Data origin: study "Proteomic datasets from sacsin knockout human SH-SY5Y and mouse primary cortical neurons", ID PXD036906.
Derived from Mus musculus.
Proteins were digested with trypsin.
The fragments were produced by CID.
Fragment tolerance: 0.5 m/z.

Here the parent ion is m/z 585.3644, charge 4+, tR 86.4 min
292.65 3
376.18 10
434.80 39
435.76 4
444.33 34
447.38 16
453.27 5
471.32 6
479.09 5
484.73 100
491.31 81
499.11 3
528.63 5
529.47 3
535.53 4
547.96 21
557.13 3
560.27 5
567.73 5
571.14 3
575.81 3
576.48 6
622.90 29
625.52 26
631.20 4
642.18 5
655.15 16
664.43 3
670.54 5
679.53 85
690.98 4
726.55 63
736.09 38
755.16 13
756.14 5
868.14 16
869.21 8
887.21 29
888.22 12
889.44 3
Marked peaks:
y1: 376.18
y3: 560.27
y6: 887.21
y6++: 444.33
y7++: 622.90
y8++: 679.53
y9++: 736.09
b4: 755.16
b5: 868.14
b5++: 434.80
b7++: 547.96
b8++: 726.55
y2 or y8-H2O+++: 447.38
b6++ or y9+++: 491.31
b4 13C: 756.14
b5 13C: 869.21
y6 13C: 888.22
Match: [+229.1629]-TYFNILIK[+229.1629]PETLAK[+229.1629]
Conf.: 99%
Modifications: a TMT 6/10/11-plex tag on the N-terminus, a TMT 6/10/11-plex tag on K8 and a TMT 6/10/11-plex tag on K14; Calculated mass: 2337.4280 Da; Matched intensity: 69%; Cleavages seen: 7 of 13; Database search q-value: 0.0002; Organism: Mus musculus